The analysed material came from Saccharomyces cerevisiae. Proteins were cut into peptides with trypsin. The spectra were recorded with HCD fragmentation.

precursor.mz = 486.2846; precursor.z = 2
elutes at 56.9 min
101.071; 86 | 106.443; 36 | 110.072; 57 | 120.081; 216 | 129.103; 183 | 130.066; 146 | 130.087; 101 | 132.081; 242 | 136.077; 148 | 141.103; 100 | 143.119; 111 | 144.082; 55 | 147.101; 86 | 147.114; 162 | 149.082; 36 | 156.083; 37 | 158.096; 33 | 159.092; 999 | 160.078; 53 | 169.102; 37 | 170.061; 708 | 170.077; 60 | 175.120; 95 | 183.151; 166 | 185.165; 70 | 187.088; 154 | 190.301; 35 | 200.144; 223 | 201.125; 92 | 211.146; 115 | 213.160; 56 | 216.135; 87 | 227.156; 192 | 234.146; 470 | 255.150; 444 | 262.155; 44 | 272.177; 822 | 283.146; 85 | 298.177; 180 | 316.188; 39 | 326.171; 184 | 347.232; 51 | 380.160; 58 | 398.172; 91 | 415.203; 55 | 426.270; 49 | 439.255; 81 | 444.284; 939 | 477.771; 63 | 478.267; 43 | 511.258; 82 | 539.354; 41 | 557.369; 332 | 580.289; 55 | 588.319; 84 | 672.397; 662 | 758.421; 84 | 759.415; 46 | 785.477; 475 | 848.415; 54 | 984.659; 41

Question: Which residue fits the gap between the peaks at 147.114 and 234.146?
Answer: Subtraction gives 87.032, which matches the residue mass of serine (S) (87.032).

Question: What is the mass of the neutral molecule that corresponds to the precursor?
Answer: Applying (m/z − 1.00728) × 2 yields 970.555 Da.

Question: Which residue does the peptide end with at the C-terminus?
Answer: The residue is lysine (K).

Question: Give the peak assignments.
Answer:
- y1-H2O+, 129.103
- y1-NH3+, 130.087
- y1+, 147.114
- imm(W), 159.092
- int LP-CO, 183.151
- int IS, 201.125
- int LP, 211.146
- y2-H2O+, 216.135
- y2+, 234.146
- a2+, 272.177
- int PIS, 298.177
- int DLP, 326.171
- y3+, 347.232
- b3+, 415.203
- y4-H2O+, 426.270
- int IDLP, 439.255
- y4+, 444.284
- p-NH3++, 477.771
- y5-H2O+, 539.354
- y5+, 557.369
- y6+, 672.397
- y7+, 785.477

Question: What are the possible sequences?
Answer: WIDLPISK (confident)

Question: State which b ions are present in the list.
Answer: b3.

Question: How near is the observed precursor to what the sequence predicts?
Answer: Calculation gives m/z 486.2817, hence an error of +6.0 ppm.